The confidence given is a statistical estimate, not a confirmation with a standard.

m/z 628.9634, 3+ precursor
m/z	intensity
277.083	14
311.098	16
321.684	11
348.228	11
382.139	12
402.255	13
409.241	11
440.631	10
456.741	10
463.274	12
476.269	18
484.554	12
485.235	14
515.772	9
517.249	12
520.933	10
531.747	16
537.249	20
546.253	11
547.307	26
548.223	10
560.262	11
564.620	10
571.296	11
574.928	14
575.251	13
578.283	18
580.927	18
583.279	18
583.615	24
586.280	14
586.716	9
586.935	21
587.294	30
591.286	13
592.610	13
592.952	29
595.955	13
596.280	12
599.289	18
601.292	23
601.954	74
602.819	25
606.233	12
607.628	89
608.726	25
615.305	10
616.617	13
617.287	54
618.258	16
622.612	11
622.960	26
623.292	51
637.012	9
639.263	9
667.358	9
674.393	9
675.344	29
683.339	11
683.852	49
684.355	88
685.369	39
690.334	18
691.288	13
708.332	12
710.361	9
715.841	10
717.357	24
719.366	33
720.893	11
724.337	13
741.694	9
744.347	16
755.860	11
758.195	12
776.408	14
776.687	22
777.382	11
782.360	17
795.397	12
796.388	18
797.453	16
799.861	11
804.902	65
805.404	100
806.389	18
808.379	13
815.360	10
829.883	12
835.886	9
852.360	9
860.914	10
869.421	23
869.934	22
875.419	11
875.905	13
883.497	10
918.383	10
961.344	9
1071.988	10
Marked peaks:
- y4, 476.269
- y5, 547.307
- y6, 684.355
- y7, 797.453
- y8(2+), 463.274
- y11(2+), 683.852
- y12(2+), 719.366
- y14(2+), 804.902
- y15(2+), 869.421
- b2, 277.083
- y11-NH3(2+), 675.344
- y12-H2O(2+), 710.361
- y14-NH3(2+), 796.388
- y15-NH3(2+), 860.914
- parent-CH4SO(3+), 607.628
- parent-H2O(3+), 622.960
- parent-NH3(3+), 623.292
- y14(2+)+i, 805.404
Peptide call: M[Oxidation]EGNAYYDKIHAELSK (99%)
Modified residues: oxidation on M1 | Intensity explained: 35% | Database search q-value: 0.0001 | Precursor neutral mass: 1883.868 Da | Residues whose order the peaks leave open: G3-N4, Y6-D8, E13-K16

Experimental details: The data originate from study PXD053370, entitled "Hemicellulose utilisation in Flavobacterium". The sample material stems from Flavobacterium sp. F52. Sample details: material: whole cells; medium: minimal A medium with glucose. Enzymatic digestion was performed using trypsin. The instrument in this experiment was Orbitrap Fusion.